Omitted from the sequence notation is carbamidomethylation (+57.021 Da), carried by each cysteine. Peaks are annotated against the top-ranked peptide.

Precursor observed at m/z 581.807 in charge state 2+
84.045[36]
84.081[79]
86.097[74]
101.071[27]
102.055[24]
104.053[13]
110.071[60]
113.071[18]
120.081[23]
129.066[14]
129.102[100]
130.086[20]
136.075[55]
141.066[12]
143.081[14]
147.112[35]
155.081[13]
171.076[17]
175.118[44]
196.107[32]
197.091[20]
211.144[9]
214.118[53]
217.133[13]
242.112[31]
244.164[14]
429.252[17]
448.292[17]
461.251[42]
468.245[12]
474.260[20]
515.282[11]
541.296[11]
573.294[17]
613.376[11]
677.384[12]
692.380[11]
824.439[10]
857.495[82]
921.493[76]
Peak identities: y1 +R (175.118), y6 (824.439), y7 +P (921.493), y7(2+) (461.251), b1 +[Delta:H(2)C(2)]-N (141.066), b2 +T (242.112), y5-64 (613.376), y7-64 (857.495), y7-64(2+) (429.252), a1 (113.071), a2 (214.118), precursor-17(2+) (573.294), imm. K-17 (84.081), imm. L/I (86.097), imm. M (104.053), imm. F (120.081)
Suggested sequence: [Delta:H(2)C(2)]-NTPFNM[Oxidation]LKR (80%)
Observed mass: 1161.599 Da

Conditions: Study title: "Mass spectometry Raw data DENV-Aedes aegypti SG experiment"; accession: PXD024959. Organisms in this study: Aedes aegypti and Dengue virus. The study looks for Aedes aegypti salivary gland proteins that bind dengue virus particles. Sucrose-purified DENV2 virions were incubated with or without salivary gland extract, re-purified on a sucrose gradient and analysed by LC-MS/MS in three biological replicates. Candidate binders were then tested by RNAi in cells and mosquitoes. Proteins were digested with trypsin.